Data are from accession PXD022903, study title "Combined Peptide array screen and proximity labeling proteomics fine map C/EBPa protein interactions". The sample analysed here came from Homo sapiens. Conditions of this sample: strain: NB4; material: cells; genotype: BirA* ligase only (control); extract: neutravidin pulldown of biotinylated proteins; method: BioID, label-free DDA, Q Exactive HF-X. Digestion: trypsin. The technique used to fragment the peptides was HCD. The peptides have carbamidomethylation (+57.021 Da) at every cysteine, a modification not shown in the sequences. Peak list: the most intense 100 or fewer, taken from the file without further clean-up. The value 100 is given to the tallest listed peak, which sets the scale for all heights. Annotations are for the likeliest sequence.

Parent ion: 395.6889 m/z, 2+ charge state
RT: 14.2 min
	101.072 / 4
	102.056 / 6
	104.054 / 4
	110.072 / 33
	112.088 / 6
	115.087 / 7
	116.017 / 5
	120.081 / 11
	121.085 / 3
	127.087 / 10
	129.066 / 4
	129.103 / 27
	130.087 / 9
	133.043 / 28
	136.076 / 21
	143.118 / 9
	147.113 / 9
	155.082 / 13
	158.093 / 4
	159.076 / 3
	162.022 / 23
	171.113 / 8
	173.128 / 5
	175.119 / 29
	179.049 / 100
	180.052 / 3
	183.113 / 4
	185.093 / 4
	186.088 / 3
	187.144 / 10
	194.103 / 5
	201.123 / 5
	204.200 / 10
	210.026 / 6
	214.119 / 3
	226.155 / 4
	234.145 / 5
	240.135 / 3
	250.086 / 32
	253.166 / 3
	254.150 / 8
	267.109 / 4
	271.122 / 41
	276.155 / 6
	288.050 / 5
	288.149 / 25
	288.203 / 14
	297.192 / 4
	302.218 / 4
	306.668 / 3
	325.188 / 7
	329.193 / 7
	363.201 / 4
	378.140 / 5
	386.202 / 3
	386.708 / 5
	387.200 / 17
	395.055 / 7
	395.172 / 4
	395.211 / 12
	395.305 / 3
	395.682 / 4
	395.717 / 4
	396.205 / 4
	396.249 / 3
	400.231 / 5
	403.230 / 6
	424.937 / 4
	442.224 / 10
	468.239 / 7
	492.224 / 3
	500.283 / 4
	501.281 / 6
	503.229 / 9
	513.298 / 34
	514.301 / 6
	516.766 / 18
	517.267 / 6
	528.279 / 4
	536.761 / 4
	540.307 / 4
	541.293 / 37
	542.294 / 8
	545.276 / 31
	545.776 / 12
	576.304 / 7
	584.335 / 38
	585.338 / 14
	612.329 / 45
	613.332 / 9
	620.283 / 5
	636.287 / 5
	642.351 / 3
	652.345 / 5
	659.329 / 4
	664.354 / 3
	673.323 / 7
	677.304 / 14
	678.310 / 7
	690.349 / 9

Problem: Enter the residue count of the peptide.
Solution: 7 residues.

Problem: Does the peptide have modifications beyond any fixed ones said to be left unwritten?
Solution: Negative.

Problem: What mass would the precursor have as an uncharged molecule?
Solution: 789.363 Da, i.e. (m/z − 1.00728) × 2.

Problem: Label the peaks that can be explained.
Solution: y1 +C (179.049); y2 +A (250.086); y5 +PGV (503.229); y6 +R (659.329); b2 +MR (288.149); b4 +PG (442.224); b5 +V (541.293); b6 +A (612.329); b6²⁺ (306.668); b2-NH3 (271.122); a5 (513.298); a6 (584.335); internal PGV (254.150); internal PGVA (325.188); immonium M (104.054); immonium R-NH3 (112.088); immonium C(cam) (133.043); y1+i (180.052); a5+i (514.301); b5+i (542.294); a6+i (585.338); b6+i (613.332)

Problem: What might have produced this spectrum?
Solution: MRPGVAC
ID confidence: probable

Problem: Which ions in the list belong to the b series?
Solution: b2, b4, b5 and b6.

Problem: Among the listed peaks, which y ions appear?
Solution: y1, y2, y5 and y6.